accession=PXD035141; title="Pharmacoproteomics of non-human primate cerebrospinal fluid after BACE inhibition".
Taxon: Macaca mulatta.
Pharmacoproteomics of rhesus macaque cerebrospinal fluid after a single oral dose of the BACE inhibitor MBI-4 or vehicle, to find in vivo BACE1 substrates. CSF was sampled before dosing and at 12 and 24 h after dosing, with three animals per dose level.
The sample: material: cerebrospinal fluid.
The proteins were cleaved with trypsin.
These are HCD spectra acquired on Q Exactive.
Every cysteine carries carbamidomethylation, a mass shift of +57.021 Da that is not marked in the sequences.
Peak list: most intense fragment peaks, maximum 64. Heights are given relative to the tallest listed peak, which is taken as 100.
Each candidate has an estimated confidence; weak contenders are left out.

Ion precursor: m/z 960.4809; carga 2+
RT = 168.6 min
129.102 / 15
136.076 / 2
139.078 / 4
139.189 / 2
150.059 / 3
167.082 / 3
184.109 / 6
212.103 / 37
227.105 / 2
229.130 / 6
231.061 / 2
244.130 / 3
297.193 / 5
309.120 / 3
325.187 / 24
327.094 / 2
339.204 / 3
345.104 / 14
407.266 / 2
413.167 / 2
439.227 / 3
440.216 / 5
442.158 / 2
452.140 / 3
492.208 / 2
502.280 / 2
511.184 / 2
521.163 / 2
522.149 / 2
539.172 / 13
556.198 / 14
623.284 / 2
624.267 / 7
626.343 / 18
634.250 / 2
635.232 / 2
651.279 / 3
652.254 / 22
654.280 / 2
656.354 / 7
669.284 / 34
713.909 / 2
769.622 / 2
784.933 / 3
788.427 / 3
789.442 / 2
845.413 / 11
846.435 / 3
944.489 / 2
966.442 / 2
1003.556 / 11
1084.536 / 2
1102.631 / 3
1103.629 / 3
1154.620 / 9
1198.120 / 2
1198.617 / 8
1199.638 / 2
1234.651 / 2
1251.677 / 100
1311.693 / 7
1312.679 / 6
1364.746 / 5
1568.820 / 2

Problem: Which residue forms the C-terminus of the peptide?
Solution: Methionine, i.e. M.

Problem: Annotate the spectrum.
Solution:
- 150.06: y(1) +M
- 845.41: y(7)
- 944.49: y(8) +V
- 1154.62: y(10) +PL
- 1251.68: y(11) +P
- 626.34: y(11)^2
- 1364.75: y(12) +L
- 788.43: y(14)^2 +PN
- 231.06: b(2) +DD
- 345.10: b(3) +N
- 442.16: b(4) +P
- 556.20: b(5) +N
- 669.28: b(6) +L
- 1234.65: y(11)-17
- 327.09: b(3)-18
- 539.17: b(5)-17
- 651.28: b(6)-18
- 652.25: b(6)-17
- 184.11: internal NP-28
- 212.10: internal NP
- 227.11: internal PE
- 325.19: internal PNL
- 407.27: internal PPLV
- 439.23: internal NPNL

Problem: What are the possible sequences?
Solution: DDNPNLPPLVRPEVDVM - almost certain, 99%